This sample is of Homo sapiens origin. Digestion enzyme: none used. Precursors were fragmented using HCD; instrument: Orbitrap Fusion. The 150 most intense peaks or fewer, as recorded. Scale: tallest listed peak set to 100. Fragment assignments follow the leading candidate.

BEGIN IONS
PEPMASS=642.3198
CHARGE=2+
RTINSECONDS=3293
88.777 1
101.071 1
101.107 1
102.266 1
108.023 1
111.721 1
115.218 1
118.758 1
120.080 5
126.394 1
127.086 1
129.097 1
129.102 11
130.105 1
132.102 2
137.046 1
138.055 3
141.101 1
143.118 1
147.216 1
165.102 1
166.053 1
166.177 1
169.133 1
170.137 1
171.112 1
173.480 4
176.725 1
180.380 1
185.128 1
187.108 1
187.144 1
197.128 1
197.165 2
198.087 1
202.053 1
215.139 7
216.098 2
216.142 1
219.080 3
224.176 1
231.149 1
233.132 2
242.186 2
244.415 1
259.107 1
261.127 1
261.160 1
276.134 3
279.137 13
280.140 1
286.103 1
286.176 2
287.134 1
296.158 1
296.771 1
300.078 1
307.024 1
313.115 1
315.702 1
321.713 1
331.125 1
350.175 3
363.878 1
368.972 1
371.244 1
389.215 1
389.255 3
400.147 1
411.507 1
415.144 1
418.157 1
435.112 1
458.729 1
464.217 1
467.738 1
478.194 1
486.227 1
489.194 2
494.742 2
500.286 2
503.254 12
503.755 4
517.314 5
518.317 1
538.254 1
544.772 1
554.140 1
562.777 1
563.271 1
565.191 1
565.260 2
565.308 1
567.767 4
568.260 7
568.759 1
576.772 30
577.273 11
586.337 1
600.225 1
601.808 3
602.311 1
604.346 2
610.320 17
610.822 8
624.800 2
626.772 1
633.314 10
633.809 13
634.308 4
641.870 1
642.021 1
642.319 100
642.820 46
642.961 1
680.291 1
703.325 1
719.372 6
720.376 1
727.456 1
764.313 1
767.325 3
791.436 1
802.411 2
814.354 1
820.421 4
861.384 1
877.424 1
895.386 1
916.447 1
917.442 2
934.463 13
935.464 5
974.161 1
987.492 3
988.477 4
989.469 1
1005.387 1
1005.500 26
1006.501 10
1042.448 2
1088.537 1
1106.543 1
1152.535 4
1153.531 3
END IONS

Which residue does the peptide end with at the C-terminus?
L/I (leucine or isoleucine).

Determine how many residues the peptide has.
Peptide length = 11 residues.

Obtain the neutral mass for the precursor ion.
In daltons, 1282.625, from (m/z − 1.00728) × 2.

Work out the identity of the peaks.
  132.10 y1
  279.14 y2
  350.18 y3
  464.22 y4
  565.26 y5
  680.29 y6
  767.33 y7
  895.39 y8
  1042.45 y9
  242.19 b2
  389.26 b3
  517.31 b4
  604.35 b5
  719.37 b6
  820.42 b7
  934.46 b8
  467.74 b8²⁺
  1005.50 b9
  503.25 b9²⁺
  1152.54 b10
  576.77 b10²⁺
  215.14 y2-CH4SO
  261.13 y2-H2O
  286.18 y3-CH4SO
  703.33 y7-CH4SO
  224.18 b2-H2O
  371.24 b3-H2O
  500.29 b4-NH3
  586.34 b5-H2O
  802.41 b7-H2O
  916.45 b8-H2O
  917.44 b8-NH3
  458.73 b8-H2O²⁺
  987.49 b9-H2O
  988.48 b9-NH3
  494.74 b9-NH3²⁺
  1088.54 b10-CH4SO
  567.77 b10-H2O²⁺
  568.26 b10-NH3²⁺
  101.11 a1
  610.32 prec-CH4SO²⁺
  633.31 prec-H2O²⁺
  633.81 prec-NH3²⁺
  642.32 prec²⁺
  198.09 int QS-H2O
  216.10 int QS
  219.08 int AM[Oxidation]
  261.16 int LF
  276.13 int FQ
  287.13 int TNA
  313.12 int QSD-H2O
  331.13 int QSD
  418.16 int SDTN
  478.19 int FQSD
  101.07 imm Q
  120.08 imm F
  216.14 y2-CH4SO+i
  280.14 y2+i
  503.76 b9²⁺+i
  518.32 b4+i
  568.76 b10-NH3²⁺+i
  577.27 b10²⁺+i
  610.82 prec-CH4SO²⁺+i
  634.31 prec-NH3²⁺+i
  642.82 prec²⁺+i
  720.38 b6+i
  935.46 b8+i
  1006.50 b9+i
  1153.53 b10+i

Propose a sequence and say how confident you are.
- KLFQSDTNAM[Oxidation]L, probability 99%

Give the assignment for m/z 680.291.
m/z 680.291: y6, the last 6 residues (DTNAML), charge 1+.

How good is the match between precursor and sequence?
theoretical_mz=642.3186; error=+1.8 ppm.